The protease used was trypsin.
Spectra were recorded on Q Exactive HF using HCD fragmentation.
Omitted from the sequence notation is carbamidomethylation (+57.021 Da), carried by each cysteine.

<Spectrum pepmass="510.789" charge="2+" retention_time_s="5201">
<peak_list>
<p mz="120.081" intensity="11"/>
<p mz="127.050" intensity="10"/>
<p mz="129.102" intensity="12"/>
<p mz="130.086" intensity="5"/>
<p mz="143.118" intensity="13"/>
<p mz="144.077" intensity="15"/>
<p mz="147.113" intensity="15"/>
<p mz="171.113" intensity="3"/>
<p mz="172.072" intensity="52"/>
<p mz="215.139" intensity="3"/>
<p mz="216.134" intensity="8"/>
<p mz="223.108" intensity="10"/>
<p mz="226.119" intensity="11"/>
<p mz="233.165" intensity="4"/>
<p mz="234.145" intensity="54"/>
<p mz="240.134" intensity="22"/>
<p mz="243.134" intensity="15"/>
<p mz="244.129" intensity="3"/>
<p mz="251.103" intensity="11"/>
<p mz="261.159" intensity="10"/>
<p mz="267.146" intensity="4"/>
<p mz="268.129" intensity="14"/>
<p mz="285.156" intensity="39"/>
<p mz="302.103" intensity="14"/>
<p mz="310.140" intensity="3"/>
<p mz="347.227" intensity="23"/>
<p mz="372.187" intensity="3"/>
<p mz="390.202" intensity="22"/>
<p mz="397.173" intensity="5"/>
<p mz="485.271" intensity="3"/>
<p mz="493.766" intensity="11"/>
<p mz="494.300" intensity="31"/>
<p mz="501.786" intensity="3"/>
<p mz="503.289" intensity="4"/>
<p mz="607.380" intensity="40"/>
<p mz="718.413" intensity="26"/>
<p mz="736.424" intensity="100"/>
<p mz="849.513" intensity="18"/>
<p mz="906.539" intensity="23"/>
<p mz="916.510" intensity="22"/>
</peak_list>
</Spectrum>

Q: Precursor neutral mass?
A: Take the m/z, subtract 1.00728, multiply what remains by 2, and you get 1019.563 Da.

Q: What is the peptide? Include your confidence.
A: NGLELFISK (secure)

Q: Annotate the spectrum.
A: y1 +K (147.11) | y2 +S (234.15) | y3 +I (347.23) | y4 +F (494.30) | y5 +L (607.38) | y6 +E (736.42) | y7 +L (849.51) | y8 +G (906.54) | b2 +NG (172.07) | b3 +L (285.16) | y1-H2O (129.10) | y1-NH3 (130.09) | y2-H2O (216.13) | y6-H2O (718.41) | b3-H2O (267.15) | b3-NH3 (268.13) | b4-NH3 (397.17) | a2 (144.08) | precursor-H2O++ (501.79) | int. GL-CO (143.12) | int. GL (171.11) | int. LE-CO (215.14) | int. LF-CO (233.17) | int. LE (243.13) | int. LF (261.16) | int. ELF (390.20) | int. LELF (503.29) | immonium F (120.08)

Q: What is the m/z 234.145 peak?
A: What appears at m/z 234.145 is y2, namely the last 2 residues (SK), charge 1+.

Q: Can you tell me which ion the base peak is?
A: m/z 736.424: y6, the last 6 residues (ELFISK), charge 1+.